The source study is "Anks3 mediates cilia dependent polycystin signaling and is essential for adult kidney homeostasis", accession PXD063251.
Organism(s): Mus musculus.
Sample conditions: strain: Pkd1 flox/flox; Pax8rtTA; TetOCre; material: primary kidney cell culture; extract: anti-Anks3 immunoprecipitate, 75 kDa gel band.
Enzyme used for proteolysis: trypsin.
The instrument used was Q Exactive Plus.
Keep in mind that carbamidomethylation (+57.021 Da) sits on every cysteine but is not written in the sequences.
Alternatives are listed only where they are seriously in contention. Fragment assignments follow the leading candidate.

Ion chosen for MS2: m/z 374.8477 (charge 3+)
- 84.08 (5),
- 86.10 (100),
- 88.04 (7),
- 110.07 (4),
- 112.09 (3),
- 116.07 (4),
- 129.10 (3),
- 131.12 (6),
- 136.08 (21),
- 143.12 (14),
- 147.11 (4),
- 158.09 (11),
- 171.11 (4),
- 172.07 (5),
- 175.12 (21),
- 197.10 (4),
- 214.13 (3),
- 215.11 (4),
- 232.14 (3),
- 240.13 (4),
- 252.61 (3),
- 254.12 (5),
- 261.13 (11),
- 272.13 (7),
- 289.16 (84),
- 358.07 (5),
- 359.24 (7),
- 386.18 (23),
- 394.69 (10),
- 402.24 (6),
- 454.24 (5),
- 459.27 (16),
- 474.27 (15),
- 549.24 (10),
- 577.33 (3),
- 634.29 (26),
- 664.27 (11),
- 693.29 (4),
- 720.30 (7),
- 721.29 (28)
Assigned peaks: y1 +R = 175.12 | y2 +G = 232.14 | y3 +G = 289.16 | y4 +I = 402.24 | y5 +G = 459.27 | b2 +GR = 214.13 | b4 +GD = 386.18 | b5 +Y = 549.24 | b6 +D = 664.27 | b7 +G = 721.29 | y1-NH3 = 158.09 | y2-NH3 = 215.11 | y3-NH3 = 272.13 | b2-NH3 = 197.10 | b3-NH3 = 254.12 | a7 = 693.29 | int GI-CO = 143.12 | int GI = 171.11 | immonium L/I = 86.10 | immonium D = 88.04 | immonium R-NH3 = 112.09 | immonium Y = 136.08
Suggested sequence: GRGDYDGIGGR, 99%
Formula: C45H71N17O17
Calculated mass: 1121.5214 Da
Precursor mass error: -0.1 ppm
Intensity explained: 76%
Bond coverage: 8 of 10
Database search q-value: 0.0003
Species: Mus musculus